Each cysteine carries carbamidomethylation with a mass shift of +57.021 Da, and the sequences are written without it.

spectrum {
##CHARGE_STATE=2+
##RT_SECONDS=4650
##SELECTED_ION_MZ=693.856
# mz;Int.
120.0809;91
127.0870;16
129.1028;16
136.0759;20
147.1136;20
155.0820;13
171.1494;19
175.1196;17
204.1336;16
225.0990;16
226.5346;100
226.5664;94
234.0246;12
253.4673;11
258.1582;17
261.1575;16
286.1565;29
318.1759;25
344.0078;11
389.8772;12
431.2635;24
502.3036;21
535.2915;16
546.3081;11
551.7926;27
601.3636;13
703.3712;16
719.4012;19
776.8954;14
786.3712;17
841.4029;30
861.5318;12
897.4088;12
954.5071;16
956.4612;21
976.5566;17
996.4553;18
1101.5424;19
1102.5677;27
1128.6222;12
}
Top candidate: VWFITGTSSGFGK
Confidence in the match: 0.90
Chemical formula: C66H95N15O18
Marked peaks: immonium F = 120.0809, y1-H2O = 129.1028, y1 = 147.1136, y2 = 204.1336, a2 = 258.1582, b2 = 286.1565, b4 = 546.3081, y9 = 841.4029, y10 = 954.5071, y11 = 1101.5424

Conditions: Species: Fomitopsis pinicola. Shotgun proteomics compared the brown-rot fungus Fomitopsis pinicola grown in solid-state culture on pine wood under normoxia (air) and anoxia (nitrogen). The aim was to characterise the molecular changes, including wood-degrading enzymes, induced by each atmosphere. Proteolysis: trypsin. The measurements were made on Orbitrap Exploris 480.